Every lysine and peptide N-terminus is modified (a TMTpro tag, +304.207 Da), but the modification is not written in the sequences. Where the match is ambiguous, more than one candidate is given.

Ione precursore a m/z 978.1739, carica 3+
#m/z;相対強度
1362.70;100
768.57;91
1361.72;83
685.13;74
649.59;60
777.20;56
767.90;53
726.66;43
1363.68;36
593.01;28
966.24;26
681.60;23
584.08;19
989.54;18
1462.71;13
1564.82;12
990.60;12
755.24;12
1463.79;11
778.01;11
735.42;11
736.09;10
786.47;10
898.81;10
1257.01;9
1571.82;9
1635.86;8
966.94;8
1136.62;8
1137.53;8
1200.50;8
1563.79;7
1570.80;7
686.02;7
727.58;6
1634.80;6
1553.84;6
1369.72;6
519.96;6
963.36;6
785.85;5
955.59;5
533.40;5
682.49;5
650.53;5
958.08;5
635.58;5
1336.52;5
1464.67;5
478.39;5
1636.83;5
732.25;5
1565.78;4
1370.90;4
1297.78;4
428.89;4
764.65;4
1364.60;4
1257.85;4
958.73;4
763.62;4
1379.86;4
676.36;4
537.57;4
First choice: GHNGWVTQIATTPQFPDMILSASR as its M+1 isotope, 55% or GHNGWVTQIATTPQ[Deamidated]FPDMILSASR, 15% or GHN[Deamidated]GWVTQIATTPQFPDMILSASR, 5% or GHNGWVTQ[Deamidated]IATTPQFPDMILSASR, 5%
Protein: Small ribosomal subunit protein RACK1 (RACK1, P63244)
Organism: Homo sapiens
Assigned peaks (best match):
ion	m/z
b5^2	428.89
b6^2	478.39
y5	533.40
b8^2	593.01
b9^2	649.59
y12^2	681.60
b10^2	685.13
b11^2	735.42
y7 or b12-18^2	777.20
b12^2	785.85
b14^2	898.81
b6	955.59
y9	989.54
y9 iso1	990.60
y10	1136.62
b20^2	1257.01
b9	1297.78
y12	1361.72
y13	1462.71
y13 iso1	1463.79
b12-17	1553.84
y14	1563.79
b12	1570.80
b12 iso1	1571.82
y15	1634.80

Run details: The sample derives from Homo sapiens. HEK293T cells were subjected to Torin1 treatment or withdrawal of single amino acids, and newly synthesized proteins were labelled with azidohomoalanine, enriched on streptavidin and quantified by TMTpro 16plex. The sample: strain: HEK293T; material: cultured cells; extract: AHA-labelled newly synthesized proteins, streptavidin enrichment. The sample was digested using trypsin. Tandem mass spectra were obtained on Orbitrap Fusion Lumos by means of CID fragmentation. Expect fragment mass errors of up to 0.5 m/z.